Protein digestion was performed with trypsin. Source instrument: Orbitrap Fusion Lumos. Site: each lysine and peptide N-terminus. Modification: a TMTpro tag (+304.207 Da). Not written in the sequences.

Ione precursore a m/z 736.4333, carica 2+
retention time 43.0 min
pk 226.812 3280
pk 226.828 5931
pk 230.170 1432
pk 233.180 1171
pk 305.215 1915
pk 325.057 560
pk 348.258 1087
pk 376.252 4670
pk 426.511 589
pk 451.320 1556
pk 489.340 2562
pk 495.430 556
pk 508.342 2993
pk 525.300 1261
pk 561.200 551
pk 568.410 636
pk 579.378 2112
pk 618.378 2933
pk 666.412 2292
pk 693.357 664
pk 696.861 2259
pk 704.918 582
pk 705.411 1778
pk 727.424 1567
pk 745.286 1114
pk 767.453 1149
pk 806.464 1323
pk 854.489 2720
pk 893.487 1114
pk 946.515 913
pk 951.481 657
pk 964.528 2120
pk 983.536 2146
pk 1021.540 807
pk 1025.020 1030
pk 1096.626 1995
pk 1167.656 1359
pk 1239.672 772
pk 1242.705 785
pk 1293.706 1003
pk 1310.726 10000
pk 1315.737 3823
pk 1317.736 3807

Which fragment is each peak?
ion	m/z
y(1)	451.320
y(2)	508.342
y(3)	579.378
y(4)	666.412
y(5)	767.453
y(6)	854.489
y(7)	983.536
y(8)	1096.626
b(1)	376.252
b(2)	489.340
b(3)	618.378
b(4)	705.411
b(5)	806.464
b(6)	893.487
b(7)	964.528
b(8)	1021.540
b(7)-H2O	946.515
a(1)	348.258
precursor-H2O++	727.424
intact tag	305.215

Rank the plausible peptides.
AIQ(+0.98)STSAGK
Confidence: firm